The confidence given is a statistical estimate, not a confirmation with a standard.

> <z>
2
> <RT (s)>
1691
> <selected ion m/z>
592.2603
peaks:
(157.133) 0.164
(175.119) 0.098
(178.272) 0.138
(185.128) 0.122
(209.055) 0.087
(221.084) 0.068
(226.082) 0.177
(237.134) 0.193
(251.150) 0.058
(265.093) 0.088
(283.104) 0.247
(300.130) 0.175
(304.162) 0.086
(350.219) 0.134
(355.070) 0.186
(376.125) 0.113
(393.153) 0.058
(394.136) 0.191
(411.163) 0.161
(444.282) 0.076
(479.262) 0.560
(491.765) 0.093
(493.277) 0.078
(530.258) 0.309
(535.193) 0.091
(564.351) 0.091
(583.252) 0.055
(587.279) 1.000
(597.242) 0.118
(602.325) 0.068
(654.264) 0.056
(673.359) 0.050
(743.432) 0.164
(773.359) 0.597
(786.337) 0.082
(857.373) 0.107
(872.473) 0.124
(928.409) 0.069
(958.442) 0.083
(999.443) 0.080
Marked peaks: 175.119 y1; 304.162 y2; 530.258 y4; 587.279 y5; 773.359 y6; 958.442 y8; 226.082 b2; 283.104 b3; 411.163 b4; 597.242 b5; 654.264 b6; 209.055 b2-17; 265.093 b3-18; 393.153 b4-18; 394.136 b4-17; 583.252 p-18^2; 300.130 internal NGQ
Sequences that fit:
- [Gln->pyro-Glu]-QNGQWGPEER, probability 0.99
Calculated monoisotopic mass: 1182.5054 Da
Explained intensity: 55%
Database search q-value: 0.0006
From protein: Galectin-9 (Lgals9, O08573)
Measured neutral mass: 1182.506 Da
Residues the ladder does not order: Q1-N2, P7-E8

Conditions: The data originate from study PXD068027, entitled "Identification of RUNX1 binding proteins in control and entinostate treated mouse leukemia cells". Sample from Mus musculus. Nuclear lysate anti-RUNX1 immunoprecipitation; chloroform/methanol cleanup, DTT/iodoacetamide, trypsin digestion, C18 cleanup; nano-LC C18 50 cm, 155 min gradient. Conditions of this sample: strain: CM+ leukemia cells (Cbfb+/56M, Mx1-Cre+), mixed C57BL/6;129S background; material: leukemia cells, nuclear lysate; health: acute myeloid leukemia; treatment: entinostat; time: 24 h; extract: anti-RUNX1 immunoprecipitation. Digested with trypsin. Fragmentation was carried out by HCD, with Orbitrap Fusion Lumos as the instrument.